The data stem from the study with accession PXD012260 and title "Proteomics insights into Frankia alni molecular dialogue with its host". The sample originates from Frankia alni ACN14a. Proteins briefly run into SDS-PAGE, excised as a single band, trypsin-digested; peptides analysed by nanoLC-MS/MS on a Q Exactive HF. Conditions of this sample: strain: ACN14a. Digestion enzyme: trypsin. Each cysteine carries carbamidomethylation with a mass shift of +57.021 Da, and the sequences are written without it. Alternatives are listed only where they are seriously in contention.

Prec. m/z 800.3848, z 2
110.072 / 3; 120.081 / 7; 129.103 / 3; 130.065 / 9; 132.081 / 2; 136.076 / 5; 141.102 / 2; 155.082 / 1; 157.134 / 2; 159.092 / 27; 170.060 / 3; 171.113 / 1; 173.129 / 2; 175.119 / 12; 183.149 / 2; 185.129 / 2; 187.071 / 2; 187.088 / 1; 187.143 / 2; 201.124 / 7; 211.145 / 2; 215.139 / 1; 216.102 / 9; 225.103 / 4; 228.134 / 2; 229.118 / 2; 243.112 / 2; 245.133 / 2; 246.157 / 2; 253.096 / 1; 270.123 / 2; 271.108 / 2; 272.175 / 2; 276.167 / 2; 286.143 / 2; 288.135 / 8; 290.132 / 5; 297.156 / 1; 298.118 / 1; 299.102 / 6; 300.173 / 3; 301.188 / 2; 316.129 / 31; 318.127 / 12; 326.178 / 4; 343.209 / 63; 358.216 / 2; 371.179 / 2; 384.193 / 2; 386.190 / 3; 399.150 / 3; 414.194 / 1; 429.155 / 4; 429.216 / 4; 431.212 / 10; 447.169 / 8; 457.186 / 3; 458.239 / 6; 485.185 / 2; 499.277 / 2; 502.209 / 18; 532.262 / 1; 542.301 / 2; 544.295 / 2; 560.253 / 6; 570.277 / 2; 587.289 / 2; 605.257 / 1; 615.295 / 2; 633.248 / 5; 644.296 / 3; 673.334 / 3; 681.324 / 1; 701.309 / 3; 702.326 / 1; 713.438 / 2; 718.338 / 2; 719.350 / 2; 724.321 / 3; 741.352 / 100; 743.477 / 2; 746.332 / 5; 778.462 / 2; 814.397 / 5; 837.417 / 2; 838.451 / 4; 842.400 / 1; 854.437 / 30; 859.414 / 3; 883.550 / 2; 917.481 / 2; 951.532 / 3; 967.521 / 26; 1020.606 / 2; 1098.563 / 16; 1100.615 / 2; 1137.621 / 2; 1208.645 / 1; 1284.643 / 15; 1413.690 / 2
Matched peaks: 175.12 (y1), 246.16 (y2), 343.21 (y3), 458.24 (y4), 644.30 (y6), 741.35 (y7), 371.18 (y7(2+)), 854.44 (y8), 967.52 (y9), 1098.56 (y10), 1284.64 (y11), 1413.69 (y12), 316.13 (b2), 502.21 (b3), 633.25 (b4), 746.33 (b5), 859.41 (b6), 326.18 (y3-17), 724.32 (y7-17), 837.42 (y8-17), 298.12 (b2-18), 288.14 (a2), 605.26 (a4), 718.34 (a5), 155.08 (internal PG), 183.15 (internal LP-28), 187.07 (internal GE), 211.15 (internal LP), 245.13 (internal ML), 290.13 (internal WM-28), 318.13 (internal WM), 358.22 (internal MLL), 399.15 (internal PGED), 431.21 (internal WML), 447.17 (internal EWM), 544.30 (internal WMLL), 560.25 (internal EWML), 159.09 (imm. W)
Sequence: WEWMLLPGEDPAR - very high, 99%
Monoisotopic mass: 1598.7551 Da; Error: -0.1 ppm; Intensity explained: 73%; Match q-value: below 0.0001; Species: Frankia alni; Residues whose order the peaks leave open: G8-E9